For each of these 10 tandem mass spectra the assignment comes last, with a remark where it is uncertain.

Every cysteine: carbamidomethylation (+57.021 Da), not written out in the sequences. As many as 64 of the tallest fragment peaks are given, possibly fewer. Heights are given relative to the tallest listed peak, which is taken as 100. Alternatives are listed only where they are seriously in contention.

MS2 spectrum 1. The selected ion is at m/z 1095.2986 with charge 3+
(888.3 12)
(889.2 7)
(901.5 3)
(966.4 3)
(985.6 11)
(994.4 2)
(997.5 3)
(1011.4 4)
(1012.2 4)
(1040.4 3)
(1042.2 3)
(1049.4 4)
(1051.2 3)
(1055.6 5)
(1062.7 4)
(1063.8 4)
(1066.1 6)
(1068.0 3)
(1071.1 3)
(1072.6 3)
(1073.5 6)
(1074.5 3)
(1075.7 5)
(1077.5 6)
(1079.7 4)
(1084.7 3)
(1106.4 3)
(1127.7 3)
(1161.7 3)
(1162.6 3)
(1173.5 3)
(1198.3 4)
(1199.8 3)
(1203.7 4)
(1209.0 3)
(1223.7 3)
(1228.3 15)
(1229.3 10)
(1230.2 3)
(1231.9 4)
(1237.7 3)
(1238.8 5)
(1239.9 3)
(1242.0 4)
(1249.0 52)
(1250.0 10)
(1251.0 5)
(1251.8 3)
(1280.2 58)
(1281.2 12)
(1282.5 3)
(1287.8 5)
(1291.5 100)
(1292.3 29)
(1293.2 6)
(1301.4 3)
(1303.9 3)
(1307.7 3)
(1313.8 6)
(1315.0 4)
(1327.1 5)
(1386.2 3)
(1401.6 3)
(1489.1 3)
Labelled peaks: no assignments
Peptide candidates: no reliable match
Precursor neutral mass: 3282.874 Da

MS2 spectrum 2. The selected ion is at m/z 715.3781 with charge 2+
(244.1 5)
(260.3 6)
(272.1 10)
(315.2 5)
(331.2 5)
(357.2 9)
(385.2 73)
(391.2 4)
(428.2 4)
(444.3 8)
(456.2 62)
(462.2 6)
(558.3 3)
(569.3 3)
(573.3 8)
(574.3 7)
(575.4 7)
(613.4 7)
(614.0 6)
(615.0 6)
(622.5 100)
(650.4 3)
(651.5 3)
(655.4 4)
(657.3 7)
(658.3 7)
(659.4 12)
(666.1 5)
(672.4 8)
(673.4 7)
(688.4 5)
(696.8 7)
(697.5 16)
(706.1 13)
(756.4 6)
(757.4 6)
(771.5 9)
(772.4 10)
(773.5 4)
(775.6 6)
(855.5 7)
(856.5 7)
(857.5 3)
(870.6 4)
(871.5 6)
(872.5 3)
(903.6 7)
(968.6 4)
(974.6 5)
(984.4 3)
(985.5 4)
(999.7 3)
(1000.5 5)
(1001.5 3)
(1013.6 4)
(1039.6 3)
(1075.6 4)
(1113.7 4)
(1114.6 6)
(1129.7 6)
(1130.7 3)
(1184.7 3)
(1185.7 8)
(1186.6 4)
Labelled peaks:
ion	m/z
y3	391.2
a5	428.2
y4-H2O	444.3
b5	456.2
y4	462.2
y5-NH3	558.3
y5	575.4
y12 2+	622.5
b7	655.4
y6	688.4
parent-H2O 2+	706.1
y7-H2O	757.4
y7	775.6
b9	855.5
y8	903.6
b10	968.6
y9	974.6
b11	1039.6
y10	1075.6
y11-NH3	1129.7
y11-NH3 M+1	1130.7
Peptide candidates:
  VSPATAQSLLASER	98%
Elemental formula: C60H104N18O22 | Cleavages seen: 9 of 13 | Protein: Uncharacterized protein (CHLRE_17g744897v5, A0A2K3CS08) | Precursor neutral mass: 1428.742 Da

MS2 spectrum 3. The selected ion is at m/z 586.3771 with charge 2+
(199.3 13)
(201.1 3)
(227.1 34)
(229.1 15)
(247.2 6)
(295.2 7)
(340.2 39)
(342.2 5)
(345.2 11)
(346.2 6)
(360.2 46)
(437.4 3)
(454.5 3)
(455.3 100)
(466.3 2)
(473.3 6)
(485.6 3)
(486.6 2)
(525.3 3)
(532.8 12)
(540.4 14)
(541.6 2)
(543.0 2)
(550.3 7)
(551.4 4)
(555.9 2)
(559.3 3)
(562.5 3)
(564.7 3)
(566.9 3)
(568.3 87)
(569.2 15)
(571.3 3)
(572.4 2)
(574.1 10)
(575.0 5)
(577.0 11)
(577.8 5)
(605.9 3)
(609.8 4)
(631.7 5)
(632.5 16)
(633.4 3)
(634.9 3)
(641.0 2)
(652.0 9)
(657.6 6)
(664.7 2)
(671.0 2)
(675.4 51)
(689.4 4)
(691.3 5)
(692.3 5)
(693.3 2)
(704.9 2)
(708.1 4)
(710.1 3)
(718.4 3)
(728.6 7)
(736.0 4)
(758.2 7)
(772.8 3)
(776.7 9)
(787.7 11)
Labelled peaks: no assignments
Peptide candidates: no confident match
Precursor neutral mass: 1170.740 Da

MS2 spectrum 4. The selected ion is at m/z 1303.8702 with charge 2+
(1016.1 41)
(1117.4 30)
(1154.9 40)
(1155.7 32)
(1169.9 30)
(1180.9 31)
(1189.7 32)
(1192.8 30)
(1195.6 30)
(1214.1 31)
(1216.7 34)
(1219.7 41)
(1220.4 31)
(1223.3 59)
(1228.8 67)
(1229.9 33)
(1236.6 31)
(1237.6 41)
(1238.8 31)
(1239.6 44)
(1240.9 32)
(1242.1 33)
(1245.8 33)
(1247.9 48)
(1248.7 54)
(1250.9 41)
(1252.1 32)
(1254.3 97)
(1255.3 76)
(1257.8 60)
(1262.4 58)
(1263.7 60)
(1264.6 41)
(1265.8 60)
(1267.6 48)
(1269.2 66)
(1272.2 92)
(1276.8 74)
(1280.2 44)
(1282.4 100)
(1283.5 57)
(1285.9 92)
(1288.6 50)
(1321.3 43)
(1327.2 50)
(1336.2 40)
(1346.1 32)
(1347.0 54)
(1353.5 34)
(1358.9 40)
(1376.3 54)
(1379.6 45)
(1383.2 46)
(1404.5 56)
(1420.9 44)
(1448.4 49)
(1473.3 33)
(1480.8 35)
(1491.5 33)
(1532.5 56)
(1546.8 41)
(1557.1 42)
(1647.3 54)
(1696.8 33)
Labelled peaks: no assignments
Peptide candidates: unassigned
Precursor neutral mass: 2605.726 Da

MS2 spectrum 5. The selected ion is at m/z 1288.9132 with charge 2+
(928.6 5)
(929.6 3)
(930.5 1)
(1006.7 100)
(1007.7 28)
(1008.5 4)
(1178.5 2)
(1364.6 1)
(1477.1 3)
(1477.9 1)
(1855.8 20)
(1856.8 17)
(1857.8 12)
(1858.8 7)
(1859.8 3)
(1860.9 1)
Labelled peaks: no assignments
Peptide candidates: not identified
Precursor neutral mass: 2575.812 Da

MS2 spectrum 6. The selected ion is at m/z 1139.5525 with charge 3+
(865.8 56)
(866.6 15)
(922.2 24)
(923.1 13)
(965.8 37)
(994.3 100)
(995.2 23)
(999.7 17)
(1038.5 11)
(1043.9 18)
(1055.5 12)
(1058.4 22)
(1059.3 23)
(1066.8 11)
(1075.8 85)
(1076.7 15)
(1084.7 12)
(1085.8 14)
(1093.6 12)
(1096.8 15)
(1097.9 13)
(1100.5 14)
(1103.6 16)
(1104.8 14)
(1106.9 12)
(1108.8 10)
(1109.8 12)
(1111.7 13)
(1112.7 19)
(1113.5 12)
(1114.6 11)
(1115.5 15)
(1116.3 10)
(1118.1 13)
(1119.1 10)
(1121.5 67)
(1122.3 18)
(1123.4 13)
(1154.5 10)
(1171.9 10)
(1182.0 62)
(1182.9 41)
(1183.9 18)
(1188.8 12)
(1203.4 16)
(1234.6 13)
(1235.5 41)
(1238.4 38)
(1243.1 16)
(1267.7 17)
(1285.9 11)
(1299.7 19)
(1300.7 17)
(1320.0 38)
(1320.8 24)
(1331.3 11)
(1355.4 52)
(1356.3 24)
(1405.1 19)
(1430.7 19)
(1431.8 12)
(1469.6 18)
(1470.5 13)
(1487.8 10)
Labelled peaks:
ion	m/z
y15 2+	865.8
y16 2+	922.2
y17 2+	965.8
y18 2+	994.3
b9	1055.5
y19 2+	1075.8
b10	1154.5
y21 2+	1182.0
y22 2+	1238.4
b11	1267.7
y23 2+	1320.0
y24 2+	1355.4
b12	1430.7
b12 M+1	1431.8
b13-H2O or y26 2+	1469.6
b13	1487.8
Peptide candidates:
  SNMM(+15.99)EVAYLVLYGSLPTQSQLSVFHEAVMR	50%
  SNM(+15.99)MEVAYLVLYGSLPTQSQLSVFHEAVMR	40%
The doubt is over which residue is modified.
Protein: Citrate synthase (CHLRE_03g149100v5, A0A2K3DVJ7) | Precursor neutral mass: 3415.636 Da

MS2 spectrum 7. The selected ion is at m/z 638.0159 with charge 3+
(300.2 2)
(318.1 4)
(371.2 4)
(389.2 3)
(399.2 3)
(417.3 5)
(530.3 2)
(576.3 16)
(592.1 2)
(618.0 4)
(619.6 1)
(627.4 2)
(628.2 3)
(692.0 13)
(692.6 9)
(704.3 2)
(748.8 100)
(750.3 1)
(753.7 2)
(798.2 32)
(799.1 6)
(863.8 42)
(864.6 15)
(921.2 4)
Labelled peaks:
ion	m/z
b3	318.1
b4-H2O	399.2
b4	417.3
b5	530.3
y15 3+	576.3
y11 2+	627.4
y12 2+	692.0
y13 2+	748.8
y14 2+	798.2
y15 2+	863.8
y16 2+	921.2
Peptide candidates:
  ADMVIEAVIEDIPLKQK	90%
Elemental formula: C85H146N20O27S | Cleavages seen: 6 of 16 | Protein: Uncharacterized protein (CHLRE_16g695050v5, A0A2K3CS97) | Precursor neutral mass: 1911.026 Da

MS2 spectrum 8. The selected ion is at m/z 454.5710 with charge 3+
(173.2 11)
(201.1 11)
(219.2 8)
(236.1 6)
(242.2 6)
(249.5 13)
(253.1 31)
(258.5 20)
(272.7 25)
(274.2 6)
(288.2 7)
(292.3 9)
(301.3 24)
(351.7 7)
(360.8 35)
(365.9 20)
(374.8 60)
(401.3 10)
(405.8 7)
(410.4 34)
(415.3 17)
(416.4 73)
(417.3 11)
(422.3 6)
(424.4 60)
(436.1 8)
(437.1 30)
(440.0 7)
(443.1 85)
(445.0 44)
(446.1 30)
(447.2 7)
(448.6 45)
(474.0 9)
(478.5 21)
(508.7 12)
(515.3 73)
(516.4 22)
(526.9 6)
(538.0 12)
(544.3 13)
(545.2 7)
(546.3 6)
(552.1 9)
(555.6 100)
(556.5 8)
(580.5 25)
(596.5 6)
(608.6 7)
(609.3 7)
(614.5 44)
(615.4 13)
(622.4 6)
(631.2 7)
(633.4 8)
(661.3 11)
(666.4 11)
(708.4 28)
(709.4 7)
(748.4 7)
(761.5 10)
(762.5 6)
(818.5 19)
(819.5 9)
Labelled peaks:
ion	m/z
b2	253.1
b5 2+	272.7
y2	288.2
b6-H2O 2+ or b3-H2O	292.3
b6 2+	301.3
b7-H2O 2+	365.9
b7 2+	374.8
b8-H2O 2+	415.3
y3	416.4
y3 M+1	417.3
b8 2+	424.4
parent-H2O 3+	448.6
b9 2+	474.0
y8 2+	478.5
y4	515.3
y4 M+1	516.4
y9 2+	526.9
b10 2+	538.0
b5	544.3
y10 2+	555.6
y5-H2O	596.5
y5	614.5
y5 M+1	615.4
b7	748.4
y6	761.5
y6 M+1	762.5
y7	818.5
y7 M+1	819.5
Peptide candidates:
  DHGPHGFVVQIR	99%
Elemental formula: C61H92N20O16 | Cleavages seen: 9 of 11 | Protein: Acyl-coenzyme A oxidase (CHLRE_16g689050v5, A0A2K3CU56) | Precursor neutral mass: 1360.691 Da

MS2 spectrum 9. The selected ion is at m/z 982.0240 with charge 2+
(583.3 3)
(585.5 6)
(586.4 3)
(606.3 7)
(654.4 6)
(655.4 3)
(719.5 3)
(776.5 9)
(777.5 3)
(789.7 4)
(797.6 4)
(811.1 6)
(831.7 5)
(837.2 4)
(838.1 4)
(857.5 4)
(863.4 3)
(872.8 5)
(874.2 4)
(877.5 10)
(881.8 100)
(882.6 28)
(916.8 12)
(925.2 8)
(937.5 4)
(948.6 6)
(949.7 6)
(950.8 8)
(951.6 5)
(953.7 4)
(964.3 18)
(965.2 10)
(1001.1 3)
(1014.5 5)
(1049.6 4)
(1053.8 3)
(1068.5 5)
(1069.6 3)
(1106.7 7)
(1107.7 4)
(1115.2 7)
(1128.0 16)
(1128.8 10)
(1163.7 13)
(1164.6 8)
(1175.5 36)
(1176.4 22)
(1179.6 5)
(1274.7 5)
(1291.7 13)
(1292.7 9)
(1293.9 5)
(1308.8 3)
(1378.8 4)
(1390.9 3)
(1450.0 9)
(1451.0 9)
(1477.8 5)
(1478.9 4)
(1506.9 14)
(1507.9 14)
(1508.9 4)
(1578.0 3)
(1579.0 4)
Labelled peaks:
ion	m/z
a7	583.3
y5	585.5
y7	797.6
y17 2+	881.8
y18 2+	925.2
y10-H2O	1106.7
b14	1378.8
y13	1450.0
y13 M+1	1451.0
y14	1506.9
y14 M+1	1507.9
y15	1578.0
Peptide candidates:
  NSPSAGPNNDIVVILVEPK	90%
Elemental formula: C86H143N23O29 | Cleavages seen: 7 of 18 | Protein: tRNA/rRNA methyltransferase SpoU type domain-containing protein (CHLRE_07g352300v5, A0A2K3DLD9) | Precursor neutral mass: 1962.033 Da

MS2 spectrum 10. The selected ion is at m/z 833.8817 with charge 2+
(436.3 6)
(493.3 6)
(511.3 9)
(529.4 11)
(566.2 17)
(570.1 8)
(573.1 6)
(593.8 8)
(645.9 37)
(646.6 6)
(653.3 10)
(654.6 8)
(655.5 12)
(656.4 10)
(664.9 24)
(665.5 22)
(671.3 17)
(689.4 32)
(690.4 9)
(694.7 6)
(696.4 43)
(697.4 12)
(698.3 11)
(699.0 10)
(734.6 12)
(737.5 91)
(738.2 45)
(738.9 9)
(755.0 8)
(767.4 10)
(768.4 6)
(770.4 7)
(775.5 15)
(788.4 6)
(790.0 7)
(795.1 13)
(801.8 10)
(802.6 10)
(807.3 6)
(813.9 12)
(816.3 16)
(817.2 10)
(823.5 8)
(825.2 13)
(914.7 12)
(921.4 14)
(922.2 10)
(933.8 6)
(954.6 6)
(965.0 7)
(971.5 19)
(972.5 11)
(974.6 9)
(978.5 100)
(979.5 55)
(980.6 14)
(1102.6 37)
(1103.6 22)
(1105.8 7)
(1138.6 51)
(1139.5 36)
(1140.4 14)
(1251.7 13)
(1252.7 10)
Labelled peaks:
ion	m/z
b6-H2O	511.3
b6	529.4
y9 2+	570.1
b7-H2O	671.3
b7	689.4
b7 M+1	690.4
y5	696.4
y5 M+1	697.4
y13 2+	755.0
y6	767.4
parent-H2O 2+	825.2
b10-NH3	954.6
b10	971.5
b10 M+1	972.5
y8	978.5
y8 M+1	979.5
y9	1138.6
y9 M+1	1139.5
y10	1251.7
y10 M+1	1252.7
Peptide candidates:
  ASSGLLCPNAPNM(+15.99)YR	90%
Elemental formula: C69H111N21O23S2 | Cleavages seen: 6 of 14 | Protein: Peptidase M11 gametolysin domain-containing protein (CHLRE_09g393700v5, A8IZV1) | Precursor neutral mass: 1665.749 Da

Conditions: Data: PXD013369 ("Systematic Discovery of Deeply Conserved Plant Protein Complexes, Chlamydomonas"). The sample under study is from Chlamydomonas reinhardtii. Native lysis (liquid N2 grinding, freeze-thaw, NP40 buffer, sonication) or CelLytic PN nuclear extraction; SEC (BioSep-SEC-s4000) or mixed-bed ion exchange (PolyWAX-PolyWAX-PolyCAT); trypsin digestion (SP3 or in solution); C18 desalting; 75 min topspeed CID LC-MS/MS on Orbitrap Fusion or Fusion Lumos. Sample details: run type: fraction series; strain: UTEX 2337 (cell wall-less); material: whole cells; extract: nuclear extract (CelLytic PN kit); method: size exclusion fractionation (BioSep-SEC-s4000), Orbitrap Fusion; fraction: 34. For digestion, trypsin was used. The fragment scans are low resolution (about ±0.5 m/z).